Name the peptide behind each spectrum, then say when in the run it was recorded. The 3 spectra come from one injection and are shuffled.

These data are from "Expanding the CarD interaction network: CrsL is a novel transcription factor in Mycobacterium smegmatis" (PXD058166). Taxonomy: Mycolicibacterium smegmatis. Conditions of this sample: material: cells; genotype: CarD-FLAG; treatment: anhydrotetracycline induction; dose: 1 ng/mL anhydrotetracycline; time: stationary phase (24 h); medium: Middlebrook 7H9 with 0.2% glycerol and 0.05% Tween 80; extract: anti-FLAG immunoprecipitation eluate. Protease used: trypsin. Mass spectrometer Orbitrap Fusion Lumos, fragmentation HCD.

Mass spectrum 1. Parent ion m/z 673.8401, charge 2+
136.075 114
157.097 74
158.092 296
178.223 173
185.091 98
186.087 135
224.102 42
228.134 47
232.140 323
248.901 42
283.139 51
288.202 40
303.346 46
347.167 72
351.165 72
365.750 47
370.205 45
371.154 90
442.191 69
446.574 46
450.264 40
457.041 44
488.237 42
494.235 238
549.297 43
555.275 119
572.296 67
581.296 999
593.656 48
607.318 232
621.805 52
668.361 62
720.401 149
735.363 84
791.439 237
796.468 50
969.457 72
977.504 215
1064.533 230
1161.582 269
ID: NAPSGEALLFDGR
Chance of being right: 99%
Peak assignments: y2 at 232.140; y3 at 347.167; y4 at 494.235; y5 at 607.318; y6 at 720.401; y7 at 791.439; y9 at 977.504; y10 at 1064.533; y11 at 1161.582; y11^2+ at 581.296; b2 at 186.087; b3 at 283.139; y11-H2O^2+ at 572.296; a2 at 158.092; internal-PS-CO at 157.097; internal-PS at 185.091; internal-PSGE at 371.154; internal-PSGEA at 442.191; internal-PSGEAL at 555.275
RT: 40.8 min

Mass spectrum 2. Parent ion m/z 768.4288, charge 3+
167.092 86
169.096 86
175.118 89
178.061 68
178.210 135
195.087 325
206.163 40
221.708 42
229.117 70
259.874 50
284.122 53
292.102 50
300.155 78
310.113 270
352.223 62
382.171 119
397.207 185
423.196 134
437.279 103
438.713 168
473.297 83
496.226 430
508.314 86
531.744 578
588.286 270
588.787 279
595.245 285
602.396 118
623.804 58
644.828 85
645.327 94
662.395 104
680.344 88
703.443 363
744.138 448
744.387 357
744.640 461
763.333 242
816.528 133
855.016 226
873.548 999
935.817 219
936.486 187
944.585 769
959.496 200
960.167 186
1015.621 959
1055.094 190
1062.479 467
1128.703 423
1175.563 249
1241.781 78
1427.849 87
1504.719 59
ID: GHDLGDPAIDALLAAGITTVKVR
Chance of being right: 99%
Peak assignments: y1 at 175.118; y5 at 602.396; y6 at 703.443; y6^2+ at 352.223; y7 at 816.528; y8 at 873.548; y8^2+ at 437.279; y9 at 944.585; y10 at 1015.621; y10^2+ at 508.314; y11 at 1128.703; y12 at 1241.781; y14 at 1427.849; y17^2+ at 855.016; y21^2+ at 1055.094; b2 at 195.087; b3 at 310.113; b4 at 423.196; b6 at 595.245; b8 at 763.333; b8^2+ at 382.171; b9^2+ at 438.713; b10^2+ at 496.226; b11 at 1062.479; b11^2+ at 531.744; b12 at 1175.563; b12^2+ at 588.286; b13^2+ at 644.828; b14^2+ at 680.344; b3-H2O at 292.102; a2 at 167.092; internal-PA at 169.096; internal-DL at 229.117; internal-DPA at 284.122; internal-AID at 300.155; internal-DPAI at 397.207; b12^2+ isotope at 588.787; b13^2+ isotope at 645.327
RT: 61.2 min

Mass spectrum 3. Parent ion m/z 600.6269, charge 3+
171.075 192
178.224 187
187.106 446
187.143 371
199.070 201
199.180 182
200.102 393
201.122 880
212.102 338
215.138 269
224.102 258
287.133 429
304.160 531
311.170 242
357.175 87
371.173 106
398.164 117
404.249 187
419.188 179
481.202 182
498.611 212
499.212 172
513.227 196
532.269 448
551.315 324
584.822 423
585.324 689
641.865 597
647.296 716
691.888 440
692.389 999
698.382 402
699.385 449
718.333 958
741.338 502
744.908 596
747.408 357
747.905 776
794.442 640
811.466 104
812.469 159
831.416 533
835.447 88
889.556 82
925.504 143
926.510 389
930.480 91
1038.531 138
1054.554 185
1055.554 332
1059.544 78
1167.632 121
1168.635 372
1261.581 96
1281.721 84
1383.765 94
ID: DIPNVSDEVLADLDER
Chance of being right: 99%
Peak assignments: y2 at 304.160; y3 at 419.188; y4 at 532.269; y5 at 647.296; y6 at 718.333; y7 at 831.416; y8 at 930.480; y11 at 1261.581; b7 at 741.338; y2-NH3 at 287.133; a2 at 201.122; internal-PNV at 311.170; internal-PNVSD at 513.227
Likely co-fragmented peptide: ESAQTLLENLFFKEK (3+), giving y3 at 404.249; y4 at 551.315; y5 at 698.382; y6 at 811.466; y7 at 925.504; y8 at 1054.554; y9 at 1167.632
RT: 63.0 min